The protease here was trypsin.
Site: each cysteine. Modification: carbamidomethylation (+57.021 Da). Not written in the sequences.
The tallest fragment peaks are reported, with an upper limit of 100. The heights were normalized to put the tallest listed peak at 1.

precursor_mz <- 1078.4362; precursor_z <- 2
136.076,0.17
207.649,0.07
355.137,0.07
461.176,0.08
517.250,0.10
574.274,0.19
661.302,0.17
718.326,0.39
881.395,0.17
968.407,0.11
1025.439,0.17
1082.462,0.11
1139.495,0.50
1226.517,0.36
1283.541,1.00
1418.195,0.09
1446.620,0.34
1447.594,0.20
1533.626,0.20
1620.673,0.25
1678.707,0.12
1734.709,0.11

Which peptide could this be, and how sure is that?
GGYGSGGSSYGSGGGSYGSGGGGGGGR (confident, 99%)

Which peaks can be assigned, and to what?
{"y7": 517.250, "y8": 574.274, "y9": 661.302, "y10": 718.326, "y11": 881.395, "y12": 968.407, "y13": 1025.439, "y14": 1082.462, "y15": 1139.495, "y16": 1226.517, "y17": 1283.541, "y18": 1446.620, "y19": 1533.626, "y20": 1620.673, "y22": 1734.709, "b6-H2O": 461.176, "Y immonium": 136.076}